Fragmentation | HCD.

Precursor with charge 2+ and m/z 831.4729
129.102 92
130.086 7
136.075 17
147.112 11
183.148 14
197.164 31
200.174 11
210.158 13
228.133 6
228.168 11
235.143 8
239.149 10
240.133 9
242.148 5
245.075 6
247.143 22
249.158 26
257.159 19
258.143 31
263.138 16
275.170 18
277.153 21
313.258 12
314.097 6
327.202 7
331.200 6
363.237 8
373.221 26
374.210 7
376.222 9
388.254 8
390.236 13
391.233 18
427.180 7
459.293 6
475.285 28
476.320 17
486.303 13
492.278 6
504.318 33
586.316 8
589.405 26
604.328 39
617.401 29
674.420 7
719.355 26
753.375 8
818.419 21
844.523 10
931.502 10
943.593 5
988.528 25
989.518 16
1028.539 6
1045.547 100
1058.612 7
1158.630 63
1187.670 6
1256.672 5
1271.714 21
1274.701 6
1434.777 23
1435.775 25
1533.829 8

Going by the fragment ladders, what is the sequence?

The 2+ precursor at m/z 831.4729 corresponds to a neutral mass of 1660.931 Da.

Reading the y ions from the C-terminus, with water plus a proton (19.018) as the start:
y1 147.112: +128.094 = K
y2 275.170: +128.058 = Q
y3 388.254: +113.084 = L/I
y4 475.285: +87.031 = S
y5 604.328: +129.043 = E
y6 719.355: +115.027 = D
y7 818.419: +99.064 = V
y8 931.502: +113.083 = L/I
y9 988.528: +57.026 = G
y10 1045.547: +57.019 = G
y11 1158.630: +113.083 = L/I
y12 1271.714: +113.084 = L/I
y13 1434.777: +163.063 = Y
y14 1533.829: +99.052 = V
Last y ion to MH+: 128.11 = K

From a start of one proton (1.007), the b ions read from the N-terminal end:
b2 228.168: +227.161 = a gap consistent with K + V
b3 391.233: +163.065 = Y
b4 504.318: +113.085 = L/I
b5 617.401: +113.083 = L/I
b6 674.420: +57.019 = G
b8 844.523: +170.103 = a gap consistent with A + V, or G + L/I
b9 943.593: +99.070 = V
b10 1058.612: +115.019 = D
b11 1187.670: +129.058 = E
b12 1274.701: +87.031 = S
Going from the last b ion to the whole peptide (MH+ minus water): 369.23 = an unresolved gap

The matching peptide is KVYILGGLVDESIQK; 1660.940 Da is its calculated mass. These steps cannot tell L from I.

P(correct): 99%
Annotated peaks: y1-H2O = 129.102, y1-NH3 = 130.086, Imm-Y = 136.075, y1 = 147.112, a2 = 200.174, b2-H2O = 210.158, internal-LGG = 228.133, b2 = 228.168, internal-VY-CO = 235.143, internal-IQ = 242.148, internal-DE = 245.075, internal-YI-CO = 249.158, y2-H2O = 257.159, y2-NH3 = 258.143, internal-VY = 263.138, y2 = 275.170, internal-YI = 277.153, internal-GGLV = 327.202, a3 = 363.237, b3-H2O = 373.221, b3-NH3 = 374.210, internal-VYI = 376.222, y3 = 388.254, internal-YIL = 390.236, b3 = 391.233, y4 = 475.285, a4 = 476.320, b4-H2O = 486.303, b4 = 504.318, y5-H2O = 586.316, a5 = 589.405, y5 = 604.328, b5 = 617.401, b6 = 674.420, y6 = 719.355, y7 = 818.419, b8 = 844.523, y8 = 931.502, b9 = 943.593, y9 = 988.528, y10 = 1045.547, b10 = 1058.612, y11 = 1158.630, b11 = 1187.670, b12-H2O = 1256.672, y12 = 1271.714, b12 = 1274.701, y13 = 1434.777, y13 isotope = 1435.775, y14 = 1533.829